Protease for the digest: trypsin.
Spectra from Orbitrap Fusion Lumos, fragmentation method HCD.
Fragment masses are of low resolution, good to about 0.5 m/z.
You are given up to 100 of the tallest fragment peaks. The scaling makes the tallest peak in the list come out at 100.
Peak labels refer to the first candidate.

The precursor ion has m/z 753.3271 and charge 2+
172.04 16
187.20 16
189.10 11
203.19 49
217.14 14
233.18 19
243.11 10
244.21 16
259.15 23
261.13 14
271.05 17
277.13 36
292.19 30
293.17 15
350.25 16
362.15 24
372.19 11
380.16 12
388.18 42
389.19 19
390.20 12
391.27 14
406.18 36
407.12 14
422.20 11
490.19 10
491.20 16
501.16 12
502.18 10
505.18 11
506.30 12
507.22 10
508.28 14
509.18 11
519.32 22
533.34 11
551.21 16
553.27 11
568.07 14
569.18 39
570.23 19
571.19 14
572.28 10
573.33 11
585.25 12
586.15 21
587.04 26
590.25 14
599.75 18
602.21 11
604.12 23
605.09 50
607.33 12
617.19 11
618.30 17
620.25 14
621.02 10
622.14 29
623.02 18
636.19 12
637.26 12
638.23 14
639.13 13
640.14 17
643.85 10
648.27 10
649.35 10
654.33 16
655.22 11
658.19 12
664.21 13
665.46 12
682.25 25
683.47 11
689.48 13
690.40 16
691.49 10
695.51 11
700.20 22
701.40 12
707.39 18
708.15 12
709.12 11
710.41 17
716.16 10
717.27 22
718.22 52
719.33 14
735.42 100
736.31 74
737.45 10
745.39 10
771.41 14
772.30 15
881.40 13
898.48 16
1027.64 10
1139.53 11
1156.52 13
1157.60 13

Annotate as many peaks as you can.
y2 +LA at 203.19; y3 +M(+15.99) at 350.25; y6 +YEE at 771.41; b2 +DT at 217.14; b3 +Y at 380.16; b4 +Q at 508.28; b5 +N at 622.14; b6 +L at 735.42; b7 +Y at 898.48; b9 +EE at 1156.52; b3-18 at 362.15; b4-18 at 490.19; b4-17 at 491.20; b6-18 at 717.27; b7-17 at 881.40; b9-17 at 1139.53; a2 at 189.10

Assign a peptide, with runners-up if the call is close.
- DTYQNLYEEM(+15.99)LA (99%)